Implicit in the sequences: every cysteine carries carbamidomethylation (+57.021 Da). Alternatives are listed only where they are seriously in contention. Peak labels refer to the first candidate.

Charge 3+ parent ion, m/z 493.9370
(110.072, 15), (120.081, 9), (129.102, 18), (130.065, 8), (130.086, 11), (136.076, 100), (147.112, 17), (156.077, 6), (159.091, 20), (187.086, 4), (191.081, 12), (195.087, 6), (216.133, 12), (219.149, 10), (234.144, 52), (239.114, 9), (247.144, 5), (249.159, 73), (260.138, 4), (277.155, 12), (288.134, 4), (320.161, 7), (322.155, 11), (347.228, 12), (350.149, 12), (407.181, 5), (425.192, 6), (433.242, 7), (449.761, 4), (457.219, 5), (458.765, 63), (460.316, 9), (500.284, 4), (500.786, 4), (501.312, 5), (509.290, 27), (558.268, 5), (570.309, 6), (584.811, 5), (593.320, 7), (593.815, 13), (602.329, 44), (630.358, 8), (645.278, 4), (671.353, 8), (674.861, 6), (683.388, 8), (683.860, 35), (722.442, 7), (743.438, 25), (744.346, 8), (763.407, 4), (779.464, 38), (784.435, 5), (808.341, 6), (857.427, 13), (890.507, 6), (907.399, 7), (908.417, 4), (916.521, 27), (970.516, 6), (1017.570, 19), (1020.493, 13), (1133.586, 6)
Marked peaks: 147.112 -> y1, 234.144 -> y2, 347.228 -> y3, 460.316 -> y4, 722.442 -> y6, 779.464 -> y7, 916.521 -> y8, 458.765 -> y8^2, 1017.570 -> y9, 509.290 -> y9^2, 602.329 -> y10^2, 683.860 -> y11^2, 277.155 -> b2, 1020.493 -> b8, 1133.586 -> b9, 129.102 -> y1-H2O, 130.086 -> y1-NH3, 216.133 -> y2-H2O, 449.761 -> y8-H2O^2, 500.284 -> y9-H2O^2, 593.320 -> y10-H2O^2, 593.815 -> y10-NH3^2, 674.861 -> y11-H2O^2, 249.159 -> a2, 195.087 -> internal HG, 239.114 -> internal TH, 260.138 -> internal WT-CO, 288.134 -> internal WT, 320.161 -> internal GYV, 322.155 -> internal YW-CO, 350.149 -> internal YW, 407.181 -> internal WTH-H2O, 425.192 -> internal WTH, 433.242 -> internal GYVL, 457.219 -> internal HGYV, 110.072 -> imm H, 136.076 -> imm Y, 159.091 -> imm W, 500.786 -> y9-H2O^2 iso1
ID: LYWTHGYVLISK
Confidence: 0.99
Runners-up: n/a
Chemical formula: C73H106N16O17 | Calculated mass: 1478.7922 Da | Mass error: -2.0 ppm | Bonds covered: 10 of 11 | Protein: Gamma-tubulin complex component 6 (TUBGCP6, Q96RT7) | Location: 567-578

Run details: The sample was sourced from Homo sapiens. Proteins were proteolysed with trypsin. Which fragmentation method? HCD.